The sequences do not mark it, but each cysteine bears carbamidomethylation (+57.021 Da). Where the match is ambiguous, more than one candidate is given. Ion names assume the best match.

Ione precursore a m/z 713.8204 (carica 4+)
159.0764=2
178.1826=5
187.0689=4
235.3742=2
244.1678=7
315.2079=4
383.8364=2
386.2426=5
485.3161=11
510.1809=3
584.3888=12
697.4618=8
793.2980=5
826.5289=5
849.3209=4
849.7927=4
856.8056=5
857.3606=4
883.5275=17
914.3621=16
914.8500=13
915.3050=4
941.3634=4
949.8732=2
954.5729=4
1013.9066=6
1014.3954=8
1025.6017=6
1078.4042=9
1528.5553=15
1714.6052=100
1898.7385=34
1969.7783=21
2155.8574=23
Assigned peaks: y2 at 244.1678; y3 at 315.2079; y4 at 386.2426; y5 at 485.3161; y6 at 584.3888; y7 at 697.4618; y8 at 826.5289; y9 at 883.5275; y10 at 954.5729; y11 at 1025.6017; b2 at 187.0689; b13^2 at 793.2980; b14 at 1714.6052; b15^2 at 914.3621; b16 at 1898.7385; b16^2 at 949.8732; b17 at 1969.7783; b18^2 at 1013.9066; b19 at 2155.8574; b19^2 at 1078.4042; b16-NH3^2 at 941.3634; a2 at 159.0764
Suggested sequence: DAPYDEHCAHCDNEIAAGELVVAAPK
Reliability: probable
Formula: C120H182N34O43S2
Neutral mass: 2851.252 Da
Residues whose order the peaks leave open: D1-A2, P3-N13, P25-K26

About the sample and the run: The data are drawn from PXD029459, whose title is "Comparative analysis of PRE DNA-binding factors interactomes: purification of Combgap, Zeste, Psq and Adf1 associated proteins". Species: Drosophila melanogaster. Sample conditions: strain: S2 cells; material: nuclear extract; extract: immunoprecipitation eluate. Protease: trypsin. Measurements were performed with Orbitrap Fusion Lumos as the instrument.